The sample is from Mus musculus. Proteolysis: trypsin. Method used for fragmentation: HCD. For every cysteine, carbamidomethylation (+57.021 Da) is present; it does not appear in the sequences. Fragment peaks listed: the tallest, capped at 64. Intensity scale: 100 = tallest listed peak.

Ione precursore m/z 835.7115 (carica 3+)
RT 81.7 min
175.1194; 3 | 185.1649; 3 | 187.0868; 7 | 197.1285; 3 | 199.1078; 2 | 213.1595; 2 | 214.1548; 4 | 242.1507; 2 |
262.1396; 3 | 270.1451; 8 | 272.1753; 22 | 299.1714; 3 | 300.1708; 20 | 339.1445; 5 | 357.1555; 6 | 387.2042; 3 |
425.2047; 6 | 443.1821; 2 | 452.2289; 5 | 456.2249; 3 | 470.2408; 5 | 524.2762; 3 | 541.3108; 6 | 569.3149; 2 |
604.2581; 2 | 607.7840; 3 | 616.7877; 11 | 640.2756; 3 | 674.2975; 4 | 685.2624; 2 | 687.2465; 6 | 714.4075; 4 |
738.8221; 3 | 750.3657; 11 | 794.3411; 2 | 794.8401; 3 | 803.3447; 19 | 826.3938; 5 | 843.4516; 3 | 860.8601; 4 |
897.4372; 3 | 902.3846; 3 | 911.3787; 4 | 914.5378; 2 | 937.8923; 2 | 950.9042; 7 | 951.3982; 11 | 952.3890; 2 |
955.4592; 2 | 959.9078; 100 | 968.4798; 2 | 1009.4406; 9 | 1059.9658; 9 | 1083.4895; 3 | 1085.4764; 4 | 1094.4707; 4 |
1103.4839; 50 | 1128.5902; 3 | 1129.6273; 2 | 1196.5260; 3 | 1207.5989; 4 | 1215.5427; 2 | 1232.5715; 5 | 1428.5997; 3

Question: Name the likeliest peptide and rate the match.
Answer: IWSTVPTDEEDEMEEATNRPR
Estimated confidence: very high
Runners-up: nothing close

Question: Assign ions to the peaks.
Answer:
* 175.1194 = y1
* 197.1285 = int(VP)
* 199.1078 = int(PT)
* 272.1753 = y2
* 300.1708 = b2
* 387.2042 = b3
* 470.2408 = b4-H2O
* 569.3149 = b5-H2O
* 607.7840 = y10-H2O(2+)
* 616.7877 = y10(2+)
* 674.2975 = y11(2+)
* 687.2465 = int(PTDEED)
* 714.4075 = y6
* 738.8221 = y12(2+)
* 794.3411 = y13-H2O(2+)
* 794.8401 = y13-NH3(2+)
* 803.3447 = y13(2+)
* 843.4516 = y7
* 860.8601 = y14(2+)
* 902.3846 = y15-H2O(2+)
* 911.3787 = y15(2+)
* 950.9042 = y16-H2O(2+)
* 951.3982 = y16-NH3(2+)
* 955.4592 = y8-NH3
* 959.9078 = y16(2+)
* 1009.4406 = y17(2+)
* 1059.9658 = y18(2+)
* 1094.4707 = y19-H2O(2+)
* 1103.4839 = y19(2+)
* 1196.5260 = y20(2+)
* 1215.5427 = y10-NH3
* 1232.5715 = y10
Further peaks fit a co-eluting peptide: QLGCQDAFPEVYDK/2 at m/z 835.38, with b2 242.1507, y2 262.1396, b3 299.1714, y3 425.2047, y4 524.2762, y6 750.3657, y7 897.4372, y8 968.4798